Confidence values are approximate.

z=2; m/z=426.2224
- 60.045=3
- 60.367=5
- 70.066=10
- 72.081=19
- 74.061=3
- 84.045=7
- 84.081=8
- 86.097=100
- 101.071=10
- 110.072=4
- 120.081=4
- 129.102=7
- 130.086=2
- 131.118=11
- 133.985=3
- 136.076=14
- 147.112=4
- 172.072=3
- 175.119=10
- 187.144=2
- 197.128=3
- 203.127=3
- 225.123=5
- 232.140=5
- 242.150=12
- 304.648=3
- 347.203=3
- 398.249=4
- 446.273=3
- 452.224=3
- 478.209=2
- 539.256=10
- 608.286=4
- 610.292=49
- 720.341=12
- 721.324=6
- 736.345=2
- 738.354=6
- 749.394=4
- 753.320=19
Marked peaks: y1 175.12, y2 232.14, y4 452.22, y5 539.26, y6 610.29, y7 738.35, b2 242.15, y7-H2O 720.34, y7-NH3 721.32, b2-NH3 225.12, imm S 60.05, imm Q-NH3 84.05, imm L/I 86.10, imm Q 101.07, imm Y 136.08
Matches:
1. IQASGYGR | 99%
Matched intensity: 65%
Bonds covered: 6 of 7
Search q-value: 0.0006
Neutral mass: 850.430 Da

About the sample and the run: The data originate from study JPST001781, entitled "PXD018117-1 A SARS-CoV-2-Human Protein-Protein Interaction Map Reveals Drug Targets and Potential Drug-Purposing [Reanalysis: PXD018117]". The proteins were cleaved with trypsin. Mass spectrometer: Q Exactive Plus.